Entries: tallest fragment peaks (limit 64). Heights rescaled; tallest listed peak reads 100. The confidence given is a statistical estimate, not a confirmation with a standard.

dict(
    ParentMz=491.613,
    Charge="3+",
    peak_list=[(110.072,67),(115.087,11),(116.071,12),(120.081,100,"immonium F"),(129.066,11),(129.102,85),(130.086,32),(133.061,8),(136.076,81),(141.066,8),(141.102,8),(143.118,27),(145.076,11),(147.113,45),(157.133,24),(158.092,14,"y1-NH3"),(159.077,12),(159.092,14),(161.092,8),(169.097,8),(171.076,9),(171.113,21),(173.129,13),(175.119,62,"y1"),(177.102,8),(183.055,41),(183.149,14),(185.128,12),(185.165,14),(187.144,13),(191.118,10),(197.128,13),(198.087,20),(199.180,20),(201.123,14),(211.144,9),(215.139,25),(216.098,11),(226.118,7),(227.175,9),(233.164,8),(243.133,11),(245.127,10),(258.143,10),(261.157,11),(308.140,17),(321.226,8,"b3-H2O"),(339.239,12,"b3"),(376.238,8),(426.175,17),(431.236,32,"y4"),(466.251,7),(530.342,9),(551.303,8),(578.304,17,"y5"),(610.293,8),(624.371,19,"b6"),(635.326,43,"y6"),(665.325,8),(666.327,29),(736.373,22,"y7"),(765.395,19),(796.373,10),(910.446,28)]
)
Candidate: KPIPTSITGFGQAR, probability 0.99
PTMs: none
Elemental formula: C66H109N19O19
Share of listed intensity explained: 25%
Bonds covered: 7 of 13
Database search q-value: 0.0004

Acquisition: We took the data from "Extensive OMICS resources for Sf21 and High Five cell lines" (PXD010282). Species listed for the study: Spodoptera frugiperda and Trichoplusia ni. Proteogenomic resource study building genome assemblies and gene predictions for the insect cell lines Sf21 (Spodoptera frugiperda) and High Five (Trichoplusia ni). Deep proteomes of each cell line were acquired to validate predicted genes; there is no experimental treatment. Conditions of this sample: strain: Sf21; material: cells; extract: tryptic peptides, high pH reversed-phase prefractionated; method: MaxQuant Andromeda peak list, HCD FTMS. Digestion was done with trypsin. Fragment peaks have been charge-reduced to 1+ wherever their charge could be determined.